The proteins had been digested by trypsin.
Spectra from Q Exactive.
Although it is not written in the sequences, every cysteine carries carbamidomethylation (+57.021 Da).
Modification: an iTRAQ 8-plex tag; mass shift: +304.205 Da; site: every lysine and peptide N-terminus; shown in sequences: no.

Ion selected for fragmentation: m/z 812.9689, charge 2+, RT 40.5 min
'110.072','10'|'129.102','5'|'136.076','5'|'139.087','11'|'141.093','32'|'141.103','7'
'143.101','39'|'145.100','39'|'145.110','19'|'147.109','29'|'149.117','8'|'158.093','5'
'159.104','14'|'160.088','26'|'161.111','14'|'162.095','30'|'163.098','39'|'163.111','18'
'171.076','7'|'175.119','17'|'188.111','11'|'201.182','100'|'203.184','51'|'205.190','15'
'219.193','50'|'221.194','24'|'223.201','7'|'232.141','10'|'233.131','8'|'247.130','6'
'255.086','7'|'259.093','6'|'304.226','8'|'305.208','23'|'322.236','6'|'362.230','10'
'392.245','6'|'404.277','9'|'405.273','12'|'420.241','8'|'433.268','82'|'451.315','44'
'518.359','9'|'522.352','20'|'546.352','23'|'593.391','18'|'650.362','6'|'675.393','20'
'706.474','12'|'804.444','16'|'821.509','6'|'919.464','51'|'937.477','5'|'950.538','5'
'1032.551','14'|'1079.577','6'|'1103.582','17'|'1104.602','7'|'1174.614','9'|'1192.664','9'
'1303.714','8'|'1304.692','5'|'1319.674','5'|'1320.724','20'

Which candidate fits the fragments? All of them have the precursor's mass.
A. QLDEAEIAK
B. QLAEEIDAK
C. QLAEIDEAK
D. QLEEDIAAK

D.

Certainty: very high
Fragment assignments: 305.21 -> intact tag, 405.27 -> a1, 433.27 -> b1, 451.32 -> y1, 518.36 -> a2, 522.35 -> y2, 546.35 -> b2, 593.39 -> y3, 675.39 -> b3, 706.47 -> y4, 804.44 -> b4, 821.51 -> y5, 919.46 -> b5, 950.54 -> y6, 1032.55 -> b6, 1079.58 -> y7, 1103.58 -> b7, 1174.61 -> b8, 1192.66 -> y8